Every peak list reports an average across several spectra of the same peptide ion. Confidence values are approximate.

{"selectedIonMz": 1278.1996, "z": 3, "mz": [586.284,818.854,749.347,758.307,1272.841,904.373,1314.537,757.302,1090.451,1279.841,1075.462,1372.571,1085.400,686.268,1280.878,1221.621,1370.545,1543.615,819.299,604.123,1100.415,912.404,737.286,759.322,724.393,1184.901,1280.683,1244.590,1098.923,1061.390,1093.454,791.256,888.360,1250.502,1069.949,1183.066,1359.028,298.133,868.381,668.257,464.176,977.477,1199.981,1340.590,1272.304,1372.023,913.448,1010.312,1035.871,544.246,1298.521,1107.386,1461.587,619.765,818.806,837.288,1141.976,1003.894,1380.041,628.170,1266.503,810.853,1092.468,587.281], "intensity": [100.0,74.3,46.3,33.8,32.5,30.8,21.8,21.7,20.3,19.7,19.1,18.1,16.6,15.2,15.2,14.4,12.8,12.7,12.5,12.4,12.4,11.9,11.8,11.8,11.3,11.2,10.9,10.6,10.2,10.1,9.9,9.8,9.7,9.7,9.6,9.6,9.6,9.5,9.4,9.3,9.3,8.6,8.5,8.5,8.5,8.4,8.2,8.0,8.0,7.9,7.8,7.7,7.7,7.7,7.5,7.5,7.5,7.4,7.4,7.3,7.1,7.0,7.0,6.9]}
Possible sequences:
1. DWPDTAAFWDVMDSGGEC[Carbamidomethyl]GVPAETYYYYPAENR (90%)
Modifications: carbamidomethylation on C18
Molecular formula: C172H230N40O57S2
Explained intensity: 45%
Assignments: [(298.133, "internal PAE"), (586.284, "y5"), (587.281, "y5 13C"), (619.765, "y9^2"), (668.257, "b6-H2O"), (686.268, "b6"), (749.347, "y6"), (757.302, "b7"), (818.854, "y13^2"), (868.381, "y14^2"), (904.373, "b8"), (912.404, "y7"), (1069.949, "y18^2"), (1075.462, "y8"), (1090.451, "b9"), (1141.976, "y20^2"), (1314.537, "y23^2"), (1372.023, "y24^2")]

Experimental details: Biological source: Zea mays. Which fragmentation method? CID.